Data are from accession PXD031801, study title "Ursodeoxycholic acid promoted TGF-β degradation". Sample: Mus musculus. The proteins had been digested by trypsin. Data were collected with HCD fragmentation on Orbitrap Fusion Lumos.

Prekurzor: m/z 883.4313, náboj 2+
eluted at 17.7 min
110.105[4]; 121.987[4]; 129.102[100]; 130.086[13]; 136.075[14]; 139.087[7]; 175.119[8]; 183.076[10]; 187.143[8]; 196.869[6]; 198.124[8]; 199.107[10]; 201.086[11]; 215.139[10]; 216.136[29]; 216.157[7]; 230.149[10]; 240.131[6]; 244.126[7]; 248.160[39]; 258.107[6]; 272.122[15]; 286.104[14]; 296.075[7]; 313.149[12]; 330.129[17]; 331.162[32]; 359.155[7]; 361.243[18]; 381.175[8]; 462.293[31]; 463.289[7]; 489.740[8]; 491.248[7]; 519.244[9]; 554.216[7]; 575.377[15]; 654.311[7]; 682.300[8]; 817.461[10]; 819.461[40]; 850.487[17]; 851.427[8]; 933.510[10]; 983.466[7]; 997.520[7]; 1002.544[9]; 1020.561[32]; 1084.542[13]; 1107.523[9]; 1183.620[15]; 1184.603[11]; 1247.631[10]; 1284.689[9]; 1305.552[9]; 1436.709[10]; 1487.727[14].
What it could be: {"SKDSTYSM[Oxidation]SSTLTLTK": "confident, 99%"}
Monoisotopic mass: 1764.8451 Da
Error: +1.6 ppm
Intensity explained: 59%
Bonds covered: 10 of 15
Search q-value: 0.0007
Peptide ends: one end was not made by the enzyme
Order not fixed by the main ion series: S1-K2, S4-T5, S9-T11, T15-K16
Assignments:
- y1-H2O, 129.102
- y1-NH3, 130.086
- Y immonium, 136.075
- b2-H2O, 198.124
- b2-NH3, 199.107
- b2, 216.136
- y2-H2O, 230.149
- y2, 248.160
- b3-H2O, 313.149
- b3, 331.162
- y3, 361.243
- y4, 462.293
- a5, 491.248
- b5, 519.244
- y5, 575.377
- a6, 654.311
- b6, 682.300
- y8, 850.487
- prec-CH4SO++, 851.427
- y9, 997.520
- y10-CH4SO, 1020.561
- y10, 1084.542
- y11-CH4SO, 1183.620
- y11, 1247.631